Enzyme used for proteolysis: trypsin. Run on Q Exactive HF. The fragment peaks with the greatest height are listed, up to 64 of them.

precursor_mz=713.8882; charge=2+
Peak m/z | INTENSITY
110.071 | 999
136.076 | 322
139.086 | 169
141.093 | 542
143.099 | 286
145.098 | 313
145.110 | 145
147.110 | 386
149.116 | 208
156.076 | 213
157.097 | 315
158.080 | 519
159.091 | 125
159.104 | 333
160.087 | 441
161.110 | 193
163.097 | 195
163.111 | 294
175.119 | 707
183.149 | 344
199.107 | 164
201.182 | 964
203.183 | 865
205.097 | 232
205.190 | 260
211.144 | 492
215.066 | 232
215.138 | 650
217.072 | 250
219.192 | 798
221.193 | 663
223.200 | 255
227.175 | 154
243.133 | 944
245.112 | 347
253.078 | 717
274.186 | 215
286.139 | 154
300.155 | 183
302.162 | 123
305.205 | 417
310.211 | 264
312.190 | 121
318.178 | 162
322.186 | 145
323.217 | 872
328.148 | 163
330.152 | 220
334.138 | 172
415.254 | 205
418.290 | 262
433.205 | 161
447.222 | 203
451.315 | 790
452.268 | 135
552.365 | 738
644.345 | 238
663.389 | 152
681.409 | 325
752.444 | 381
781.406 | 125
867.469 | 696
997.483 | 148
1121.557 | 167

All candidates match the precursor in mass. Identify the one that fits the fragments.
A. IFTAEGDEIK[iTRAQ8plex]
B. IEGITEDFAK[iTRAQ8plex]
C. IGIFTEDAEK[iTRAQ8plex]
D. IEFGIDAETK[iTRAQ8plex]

The answer is D.

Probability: 0.99
Fragment matches: y1 = 451.315; y2 = 552.365; y3 = 681.409; y4 = 752.444; y5 = 867.469; b2 = 243.133; b4 = 447.222; y3-18 = 663.389; a2 = 215.138; int(GID) = 286.139; int(IDA) = 300.155; int(FGI) = 318.178; int(EFG) = 334.138; int(FGID) = 433.205